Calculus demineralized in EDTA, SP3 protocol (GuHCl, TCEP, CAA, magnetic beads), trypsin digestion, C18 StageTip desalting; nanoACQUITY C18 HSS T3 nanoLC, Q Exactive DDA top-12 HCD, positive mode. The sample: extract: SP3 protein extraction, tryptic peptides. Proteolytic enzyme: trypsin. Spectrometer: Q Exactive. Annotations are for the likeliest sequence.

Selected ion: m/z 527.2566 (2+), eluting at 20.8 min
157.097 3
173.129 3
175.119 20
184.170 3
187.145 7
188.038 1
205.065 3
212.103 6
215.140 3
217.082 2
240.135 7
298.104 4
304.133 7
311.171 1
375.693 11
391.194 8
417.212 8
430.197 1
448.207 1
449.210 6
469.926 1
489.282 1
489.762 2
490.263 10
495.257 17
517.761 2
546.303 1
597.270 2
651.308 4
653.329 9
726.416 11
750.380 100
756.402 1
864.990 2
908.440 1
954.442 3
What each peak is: 175.119 -> y1 | 391.194 -> y3 | 490.263 -> y4 | 653.329 -> y5 | 750.380 -> y6 | 375.693 -> y6^2 | 449.210 -> y7^2 | 954.442 -> y8 | 157.097 -> b2 | 304.133 -> b3 | 417.212 -> y7-64^2 | 240.135 -> b3-64 | 495.257 -> p-64^2 | 205.065 -> internal GM(+15.99) | 217.082 -> internal SQ(+0.98)
Peptide matches:
1. VGM(+15.99)PYVSQ(+0.98)R (high)
Modifications: oxidation on M3 and deamidation on Q8; Error: +2.4 ppm; Intensity explained: 79%; Backbone bonds with an ion: 7 of 8; Residues the ladder does not order: S7-Q8